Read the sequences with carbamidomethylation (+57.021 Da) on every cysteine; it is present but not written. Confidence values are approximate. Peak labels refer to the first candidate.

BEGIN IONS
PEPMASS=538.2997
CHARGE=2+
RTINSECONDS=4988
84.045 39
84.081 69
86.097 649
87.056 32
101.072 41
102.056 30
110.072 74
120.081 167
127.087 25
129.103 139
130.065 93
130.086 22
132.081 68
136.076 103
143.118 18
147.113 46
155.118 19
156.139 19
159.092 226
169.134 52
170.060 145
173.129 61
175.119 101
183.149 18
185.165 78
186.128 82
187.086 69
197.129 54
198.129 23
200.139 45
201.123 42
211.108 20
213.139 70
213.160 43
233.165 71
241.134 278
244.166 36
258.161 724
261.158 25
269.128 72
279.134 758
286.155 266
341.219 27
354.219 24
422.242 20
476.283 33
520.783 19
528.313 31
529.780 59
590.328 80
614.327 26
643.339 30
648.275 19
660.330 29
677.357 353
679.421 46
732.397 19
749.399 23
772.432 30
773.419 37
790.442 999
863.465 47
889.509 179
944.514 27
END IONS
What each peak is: 86.10 (immonium L/I), 87.06 (immonium N), 159.09 (immonium W), 173.13 (internal LS-CO), 175.12 (y1), 185.17 (internal VL-CO), 201.12 (internal LS), 213.16 (internal VL), 258.16 (a2), 286.16 (b2), 476.28 (y4), 529.78 (precursor-NH3^2), 590.33 (y5), 660.33 (y6-NH3), 677.36 (y6), 772.43 (y7-H2O), 773.42 (y7-NH3), 790.44 (y7), 889.51 (y8)
Ranking:
#1 WVLSNSTIR, probability 0.99
Modified residues: none
Formula: C48H78N14O14
Monoisotopic mass: 1074.5822 Da
Error: +2.5 ppm
Explained intensity: 56%
Bond coverage: 6 of 8
Source protein: Nucleolar pre-ribosomal-associated protein 1 (URB1, P34241)
Taxon: Saccharomyces cerevisiae
Measured neutral mass: 1074.585 Da
Order not shown by the fragments: S6-I8

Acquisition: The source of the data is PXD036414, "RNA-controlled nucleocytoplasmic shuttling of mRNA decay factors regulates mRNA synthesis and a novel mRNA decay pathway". Sample from Saccharomyces cerevisiae. FLAG-tagged Xrn1 interactome affinity purified from yeast, separated by SDS-PAGE, in-gel trypsin digestion, LC-MS/MS on Q Exactive. Cleavage enzyme: trypsin. The mass spectrometer used was Q Exactive, with HCD as the fragmentation method.